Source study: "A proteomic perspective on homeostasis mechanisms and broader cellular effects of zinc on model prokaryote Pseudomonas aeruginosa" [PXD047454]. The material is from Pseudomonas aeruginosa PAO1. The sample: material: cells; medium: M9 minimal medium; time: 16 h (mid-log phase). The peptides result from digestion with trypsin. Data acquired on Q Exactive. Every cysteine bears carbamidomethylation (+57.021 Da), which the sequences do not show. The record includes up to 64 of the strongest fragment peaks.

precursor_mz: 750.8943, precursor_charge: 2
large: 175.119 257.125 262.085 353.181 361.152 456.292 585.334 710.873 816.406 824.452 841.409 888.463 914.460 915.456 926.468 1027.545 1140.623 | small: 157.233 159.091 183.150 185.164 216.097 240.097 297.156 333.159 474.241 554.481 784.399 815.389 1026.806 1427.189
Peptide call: M(ox)NVLIVDDEPLAR
Probability correct: 90%
Mods: oxidation on M1
Formula: C64H109N17O22S
Share of listed intensity explained: 53%
Bonds covered: 8 of 12
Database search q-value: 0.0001
Source protein: Positive alginate biosynthesis regulatory protein (algR, P26275)
Residues: 1-13
Organism: Pseudomonas aeruginosa
Measured neutral mass: 1499.774 Da
Order not shown by the fragments: M1-N2, P10-A12
Ions assigned:
175.119,y1
262.085,b2
297.156,b3-CH4SO
333.159,a3
361.152,b3
456.292,y4
474.241,b4
585.334,y5
784.399,b7-NH3
815.389,y7
914.460,y8
915.456,y8 isotope
1027.545,y9
1140.623,y10